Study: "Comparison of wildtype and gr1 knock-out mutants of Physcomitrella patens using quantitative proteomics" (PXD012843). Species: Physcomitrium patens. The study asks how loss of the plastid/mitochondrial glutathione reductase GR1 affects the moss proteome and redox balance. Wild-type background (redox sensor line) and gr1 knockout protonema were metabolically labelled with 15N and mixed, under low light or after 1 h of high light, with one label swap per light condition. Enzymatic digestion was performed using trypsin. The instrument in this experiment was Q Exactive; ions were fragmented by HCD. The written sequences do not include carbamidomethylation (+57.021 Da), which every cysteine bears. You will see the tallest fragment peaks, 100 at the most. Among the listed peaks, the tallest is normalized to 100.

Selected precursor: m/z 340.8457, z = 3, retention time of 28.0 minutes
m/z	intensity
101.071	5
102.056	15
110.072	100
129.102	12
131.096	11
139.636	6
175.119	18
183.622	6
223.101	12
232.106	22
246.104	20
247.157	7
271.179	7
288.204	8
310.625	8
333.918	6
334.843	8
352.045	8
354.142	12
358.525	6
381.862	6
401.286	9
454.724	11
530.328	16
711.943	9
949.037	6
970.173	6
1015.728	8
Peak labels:
* 102.06 = E immonium
* 110.07 = H immonium
* 175.12 = y1
* 246.10 = b4^2+
* 271.18 = y2-NH3
* 288.20 = y2
* 310.63 = b5^2+
* 334.84 = precursor-H2O^3+
* 354.14 = b3
* 401.29 = y3
* 530.33 = y4
Call: HSEHELLR (confident, 99%)
Modifications: none
Mass error: +0.4 ppm
Matched intensity: 60%
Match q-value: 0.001
Neutral mass: 1019.515 Da